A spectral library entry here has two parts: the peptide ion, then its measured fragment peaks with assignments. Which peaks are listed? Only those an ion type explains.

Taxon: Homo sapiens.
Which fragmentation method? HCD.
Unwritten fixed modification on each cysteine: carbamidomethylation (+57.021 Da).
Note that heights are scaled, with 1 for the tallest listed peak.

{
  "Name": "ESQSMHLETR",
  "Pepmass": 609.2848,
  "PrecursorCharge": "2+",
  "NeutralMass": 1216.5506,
  "mz_array": [110.072,175.120,198.088,199.072,216.099,276.168,327.132,328.182,345.138,405.212,414.162,432.172,437.217,492.241,492.739,501.249,518.297,544.763,600.279,655.354,682.260,786.399,813.357,873.429,924.390,942.413,1001.488],
  "intensity_array": [0.09,0.14,0.03,0.04,0.05,0.42,0.10,0.04,0.02,0.23,0.09,0.03,0.02,0.04,0.11,0.11,0.30,0.22,1.00,0.42,0.05,0.23,0.05,0.37,0.10,0.05,0.09],
  "ann": ["Imm-H","y1","int(SQ-H2O)","b2-H2O","int(SQ)","y2","b3-H2O","y5 2+","b3","y3","b4-H2O","b4","y7 2+","y8-H2O 2+","y8-NH3 2+","y8 2+","y4","y9 2+","precursor-H2O 2+","y5","b6-H2O","y6","b7","y7","b8-H2O","b8","y8"]
}
P(correct): 99%

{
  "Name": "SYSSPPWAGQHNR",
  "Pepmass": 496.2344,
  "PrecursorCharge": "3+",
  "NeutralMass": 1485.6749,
  "mz_array": [110.072,136.076,157.098,159.092,175.120,185.092,223.108,251.104,256.145,284.140,289.161,320.124,338.134,381.192,426.223,434.715,452.232,483.240,523.254,531.767,554.282,575.281,611.303,618.800,682.341,868.421,965.474,1062.525],
  "intensity_array": [0.02,0.21,0.04,0.03,0.04,0.02,0.75,0.11,0.03,0.03,0.02,0.04,0.01,0.02,0.04,0.05,0.01,0.31,0.04,1.00,0.02,0.04,0.14,0.04,0.16,0.09,0.25,0.02],
  "ann": ["Imm-H","Imm-Y","int(SP-CO)","Imm-W","y1","int(SP)","a2","b2","int(PW-CO)","int(PW)","y2","b3-H2O","b3","int(PPW)","y3","y7 2+","int(PPWA)","y8 2+","y9-NH3 2+","y9 2+","y4","y10 2+","y5","y11 2+","y6","y7","y8","y9"]
}
P(correct): 99%

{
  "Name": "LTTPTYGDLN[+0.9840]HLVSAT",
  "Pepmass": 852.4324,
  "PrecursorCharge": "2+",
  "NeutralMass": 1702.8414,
  "mz_array": [110.072,120.066,136.076,159.077,171.113,173.093,181.097,187.144,191.103,197.129,199.108,213.160,215.139,260.125,278.135,298.176,366.177,465.245,534.215,627.342,646.318,659.340,685.830,694.839,736.358,742.375,745.358,855.456,1027.503,1190.569,1388.668],
  "intensity_array": [0.10,0.13,0.24,0.27,0.36,0.10,0.14,0.32,0.10,0.90,0.52,0.10,0.29,0.26,0.10,1.00,0.10,0.14,0.18,0.13,0.10,0.08,0.31,0.94,0.28,0.26,0.27,0.23,0.38,0.33,0.68],
  "ann": ["Imm-H","y1","Imm-Y","int(SA)","int(TP-CO)","y2-H2O","int(TP-H2O)","a2","y2","b2-H2O","int(TP)","int(LV)","b2","y3-H2O","y3","b3-H2O","int(LN[+0.9840]H)","int(N[+0.9840]HLV)","int(PTYGD)","y6","y12 2+","b6-H2O","y13-H2O 2+","y13 2+","y14-H2O 2+","y7","y14 2+","y8","y10","y11","y13"]
}
P(correct): 99%

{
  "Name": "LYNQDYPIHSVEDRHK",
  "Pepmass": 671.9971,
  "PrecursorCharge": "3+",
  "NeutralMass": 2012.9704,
  "mz_array": [110.072,129.102,130.086,136.076,147.112,243.109,249.160,277.154,358.136,440.273,504.251,555.296,600.317,609.321,681.846,684.347,690.847,691.354,739.359,748.354,803.883,812.395,860.412,860.908,869.426,870.429,942.439,950.949,1007.495,1217.627],
  "intensity_array": [0.15,0.14,0.05,1.00,0.05,0.06,0.68,0.08,0.05,0.05,0.05,0.04,0.04,0.26,0.07,0.04,0.20,0.22,0.19,0.15,0.17,0.07,0.07,0.13,0.29,0.50,0.04,0.07,0.07,0.17],
  "ann": ["Imm-H","y1-H2O","y1-NH3","Imm-Y","y1","int(NQ)","a2","b2","int(NQD)","y3","y8 2+","y4","y10-H2O 2+","y10 2+","y11-H2O 2+","y5","y11 2+","y11 2+ iso1","y12-H2O 2+","y12 2+","y13-NH3 2+","y13 2+","y14-H2O 2+","y14-NH3 2+","y14 2+","y7","y15-NH3 2+","y15 2+","b8","y10"]
}
P(correct): 99%

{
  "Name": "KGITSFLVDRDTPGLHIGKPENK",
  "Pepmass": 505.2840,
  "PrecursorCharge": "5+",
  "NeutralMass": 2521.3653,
  "mz_array": [110.073,120.082,129.104,130.088,143.120,147.114,169.099,171.115,186.126,223.158,227.105,244.132,251.153,261.159,281.200,299.211,308.177,336.692,341.149,382.249,393.234,397.234,400.260,405.229,436.272,453.255,461.764,469.287,470.229,486.237,487.254,487.297,518.310,546.819,559.638,559.971,592.659,595.344,606.367,615.353,616.351,616.842,630.354,634.363,645.865,654.364,655.351,667.363,672.376,708.387,742.071,744.404,747.452,768.435,785.461,800.945,922.520],
  "intensity_array": [0.54,1.00,0.48,0.07,0.27,0.08,0.06,0.10,0.11,0.10,0.07,0.12,0.13,0.28,0.05,0.11,0.10,0.05,0.05,0.17,0.09,0.04,0.09,0.05,0.04,0.05,0.22,0.21,0.06,0.05,0.26,0.26,0.04,0.05,0.06,0.07,0.40,0.12,0.06,0.05,0.15,0.05,0.31,0.49,0.07,0.07,0.07,0.05,0.52,0.04,0.08,0.11,0.10,0.06,0.35,0.07,0.08],
  "ann": ["Imm-H","Imm-F","y1-H2O","y1-NH3","int(GI-CO)","y1","b2-NH3","int(GI)","b2","int(LH-CO)","int(PE)","y4 2+","int(LH)","y2","b3-H2O","b3","y5 2+","y6 2+","int(PEN)","b4-H2O","y7 2+","y11 3+","b4","int(PGLH)","int(HIGK)","y8-NH3 2+","y8 2+","b5-H2O","y4-NH3","int(VDRD)","y4","b5","y9 2+","y10 2+","y15 3+","y15 3+ iso1","y16 3+","y11 2+","a6","y5","b6-H2O","b11 2+","y17 3+","b6","y12 2+","y6-H2O","y6-NH3","b12 2+","y6","y19 3+","y20 3+","b14 2+","b7","y7-NH3","y7","b15 2+","y8"]
}
P(correct): 99%

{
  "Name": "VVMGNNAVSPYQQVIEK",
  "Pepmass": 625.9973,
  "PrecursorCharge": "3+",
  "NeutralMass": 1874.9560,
  "mz_array": [129.103,130.087,136.076,147.113,157.098,171.150,185.092,199.145,233.130,258.146,261.125,266.150,276.156,284.161,389.183,389.241,417.155,488.309,494.260,502.776,517.241,546.293,598.264,599.344,615.296,658.341,669.306,686.330,727.402,744.428,768.373,785.398,830.911,854.425,872.438,907.493,1004.544,1091.577,1190.648],
  "intensity_array": [0.10,0.08,0.13,0.16,0.08,0.66,0.08,0.50,0.17,0.10,0.08,0.09,0.15,0.15,0.13,0.17,0.08,0.12,0.05,0.93,0.11,0.35,0.10,0.06,0.41,0.13,0.31,0.58,0.11,0.37,0.10,0.10,0.06,0.09,0.07,0.30,0.96,1.00,0.17],
  "ann": ["y1-H2O","y1-NH3","Imm-Y","y1","int(SP-CO)","a2","int(SP)","b2","int(PY-CO)","y2-H2O","int(PY)","int(VSP-H2O)","y2","int(VSP)","int(PYQ)","y3","int(MGNN)","y4","y8-NH3 2+","y8 2+","int(PYQQ)","y9 2+","b6-NH3","y5-NH3","b6","a7","b7-NH3","b7","y6-NH3","y6","b8-NH3","b8","y15-NH3 2+","b9-H2O","b9","y7","y8","y9","y10"]
}
P(correct): 99%